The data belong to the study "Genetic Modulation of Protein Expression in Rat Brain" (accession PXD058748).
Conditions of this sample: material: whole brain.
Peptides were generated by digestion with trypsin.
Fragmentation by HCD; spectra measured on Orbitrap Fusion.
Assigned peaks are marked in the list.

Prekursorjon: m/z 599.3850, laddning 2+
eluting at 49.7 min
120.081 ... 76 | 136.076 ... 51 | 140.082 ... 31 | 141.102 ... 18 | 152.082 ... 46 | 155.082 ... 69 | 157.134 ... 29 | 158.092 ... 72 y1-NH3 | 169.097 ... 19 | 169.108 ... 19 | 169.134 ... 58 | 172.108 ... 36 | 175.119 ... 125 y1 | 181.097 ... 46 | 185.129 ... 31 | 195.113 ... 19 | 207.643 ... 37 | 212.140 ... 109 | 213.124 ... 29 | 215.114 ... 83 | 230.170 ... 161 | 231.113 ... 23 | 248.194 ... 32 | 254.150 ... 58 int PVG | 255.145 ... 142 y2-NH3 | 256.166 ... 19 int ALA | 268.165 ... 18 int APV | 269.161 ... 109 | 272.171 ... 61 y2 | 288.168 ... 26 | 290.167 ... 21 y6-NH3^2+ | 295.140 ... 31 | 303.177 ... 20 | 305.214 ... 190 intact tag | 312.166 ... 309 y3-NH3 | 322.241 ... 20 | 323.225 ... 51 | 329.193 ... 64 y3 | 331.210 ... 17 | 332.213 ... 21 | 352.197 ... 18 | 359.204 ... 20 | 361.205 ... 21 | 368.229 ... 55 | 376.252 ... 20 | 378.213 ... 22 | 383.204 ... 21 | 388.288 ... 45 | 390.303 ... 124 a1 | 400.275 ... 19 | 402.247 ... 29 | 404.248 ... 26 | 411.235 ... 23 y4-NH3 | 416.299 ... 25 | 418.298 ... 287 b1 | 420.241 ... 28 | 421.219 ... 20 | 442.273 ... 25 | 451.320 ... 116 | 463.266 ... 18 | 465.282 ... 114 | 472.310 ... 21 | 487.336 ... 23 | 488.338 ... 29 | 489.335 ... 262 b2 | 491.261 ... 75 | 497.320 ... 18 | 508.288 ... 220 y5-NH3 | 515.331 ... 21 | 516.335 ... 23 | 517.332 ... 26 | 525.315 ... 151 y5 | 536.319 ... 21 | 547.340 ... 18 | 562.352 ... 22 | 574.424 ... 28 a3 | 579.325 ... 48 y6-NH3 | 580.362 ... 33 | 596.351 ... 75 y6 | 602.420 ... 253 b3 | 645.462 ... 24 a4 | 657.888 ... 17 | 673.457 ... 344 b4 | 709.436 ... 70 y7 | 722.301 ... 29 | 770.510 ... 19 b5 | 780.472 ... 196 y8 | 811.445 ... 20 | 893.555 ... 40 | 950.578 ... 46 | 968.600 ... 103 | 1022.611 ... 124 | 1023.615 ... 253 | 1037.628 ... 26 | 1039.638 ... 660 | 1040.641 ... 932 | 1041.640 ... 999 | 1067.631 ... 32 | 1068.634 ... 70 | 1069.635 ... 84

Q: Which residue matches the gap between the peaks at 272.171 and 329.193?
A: gap=57.022; residue=glycine (G); residue mass=57.021

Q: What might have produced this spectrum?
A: {"(tmtpro)-LALAPVGPR": "very high"}

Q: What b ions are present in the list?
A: b1, b2, b3, b4 and b5.

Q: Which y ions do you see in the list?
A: y1, y2, y3, y5, y6, y7 and y8.